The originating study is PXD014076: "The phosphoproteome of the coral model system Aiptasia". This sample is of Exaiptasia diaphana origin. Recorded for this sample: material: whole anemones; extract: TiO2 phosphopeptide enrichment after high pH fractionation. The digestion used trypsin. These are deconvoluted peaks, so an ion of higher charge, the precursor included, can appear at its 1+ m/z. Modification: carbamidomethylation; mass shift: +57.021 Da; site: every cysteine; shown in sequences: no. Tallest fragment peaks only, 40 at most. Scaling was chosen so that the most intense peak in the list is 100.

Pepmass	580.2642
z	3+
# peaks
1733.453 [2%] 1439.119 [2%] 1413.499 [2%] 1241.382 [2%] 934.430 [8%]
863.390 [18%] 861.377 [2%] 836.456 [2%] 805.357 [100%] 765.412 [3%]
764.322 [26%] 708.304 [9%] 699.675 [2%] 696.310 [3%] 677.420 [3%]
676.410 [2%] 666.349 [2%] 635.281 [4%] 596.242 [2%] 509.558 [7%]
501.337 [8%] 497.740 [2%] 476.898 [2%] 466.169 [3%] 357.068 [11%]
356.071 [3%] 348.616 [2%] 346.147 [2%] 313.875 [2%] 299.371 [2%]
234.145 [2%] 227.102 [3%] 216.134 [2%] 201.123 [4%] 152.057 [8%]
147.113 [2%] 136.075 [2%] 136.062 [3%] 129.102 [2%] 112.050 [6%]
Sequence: KPS(+79.97)LEEVAPEESESK
How sure: 99%
Modified residues: phosphorylation on S3
Intensity explained: 68%
Backbone bonds with an ion: 7 of 14
Protein match: MOB-like protein phocein (A0A913YBI1)
Location: 221-235
Organism: Exaiptasia diaphana
Observed mass: 1737.771 Da
Stretches of unproven order: K1-E5, E10-E13
Interpreted peaks: y_1-H2O+ (129.102) | y_1+ (147.113) | y_2-H2O+ (216.134) | int. PE (227.102) | y_2+ (234.145) | y_6-NH3++ (346.147) | b_5+ (635.281) | b_6-H3PO4+ (666.349) | y_6+ (708.304) | b_6+ (764.322) | b_7-H3PO4+ (765.412) | y_7+ (805.357) | b_8-H3PO4+ (836.456) | b_7+ (863.390) | b_8+ (934.430)